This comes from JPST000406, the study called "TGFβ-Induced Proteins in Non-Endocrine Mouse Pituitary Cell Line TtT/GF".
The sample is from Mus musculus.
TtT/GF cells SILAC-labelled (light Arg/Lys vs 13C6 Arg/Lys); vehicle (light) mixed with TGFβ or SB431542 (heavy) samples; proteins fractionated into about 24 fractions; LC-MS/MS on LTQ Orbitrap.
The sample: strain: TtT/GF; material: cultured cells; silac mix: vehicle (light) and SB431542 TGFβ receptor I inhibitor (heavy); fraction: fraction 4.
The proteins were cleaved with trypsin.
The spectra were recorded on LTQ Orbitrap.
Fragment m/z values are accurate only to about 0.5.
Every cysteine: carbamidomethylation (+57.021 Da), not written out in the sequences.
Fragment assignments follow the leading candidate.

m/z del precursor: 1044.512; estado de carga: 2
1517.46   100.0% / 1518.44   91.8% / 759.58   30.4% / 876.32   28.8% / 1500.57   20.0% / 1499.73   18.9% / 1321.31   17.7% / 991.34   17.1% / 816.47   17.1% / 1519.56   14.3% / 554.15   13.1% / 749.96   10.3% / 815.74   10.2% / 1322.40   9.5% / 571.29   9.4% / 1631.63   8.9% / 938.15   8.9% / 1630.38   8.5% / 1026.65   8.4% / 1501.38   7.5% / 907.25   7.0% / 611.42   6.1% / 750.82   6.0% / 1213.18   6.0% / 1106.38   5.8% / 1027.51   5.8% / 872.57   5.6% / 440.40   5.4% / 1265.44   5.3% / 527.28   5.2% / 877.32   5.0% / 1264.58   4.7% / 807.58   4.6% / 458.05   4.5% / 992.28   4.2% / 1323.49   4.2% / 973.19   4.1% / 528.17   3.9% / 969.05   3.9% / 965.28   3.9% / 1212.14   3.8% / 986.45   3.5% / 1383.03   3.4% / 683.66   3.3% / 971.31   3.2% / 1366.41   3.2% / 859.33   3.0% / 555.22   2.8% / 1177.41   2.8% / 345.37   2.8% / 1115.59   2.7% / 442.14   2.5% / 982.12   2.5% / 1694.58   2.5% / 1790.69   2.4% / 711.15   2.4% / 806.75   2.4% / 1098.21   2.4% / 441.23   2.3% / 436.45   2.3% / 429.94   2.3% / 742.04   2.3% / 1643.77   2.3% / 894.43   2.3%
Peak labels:
b(4)	458.05
b(5)-NH3	554.15
b(5)-NH3 isotope	555.22
b(5)	571.29
y(5)	611.42
y(15) 2+	759.58
y(16) 2+	815.74
y(8)-NH3	859.33
y(17) 2+	872.57
y(8)	876.32
y(8) isotope	877.32
b(9)-NH3	894.43
y(18) 2+	938.15
b(10)-NH3	965.28
y(9)	991.34
y(9) isotope	992.28
y(10)	1106.38
y(11)	1177.41
y(12)	1264.58
y(13)	1321.31
y(13) isotope	1322.40
y(15)-H2O	1499.73
y(15)-NH3	1500.57
y(15)-NH3 isotope	1501.38
y(15)	1517.46
y(15) isotope	1518.44
y(16)	1630.38
Proposed peptides:
  NVMLLPVGSADDGAHSQNEK[+6.0201] [confident, 99%]
Modifications: a heavy SILAC label on K20 | Chemical formula: C80[13C]6H140N26O32S | Share of listed intensity explained: 72% | Backbone bonds with an ion: 11 of 19 | Protein match: Cytosolic non-specific dipeptidase (Cndp2, Q9D1A2) | Residues: 431-450 | Species: Mus musculus | Order taken from the database: N1-V2, P6-V7, G13-H15, S16-K20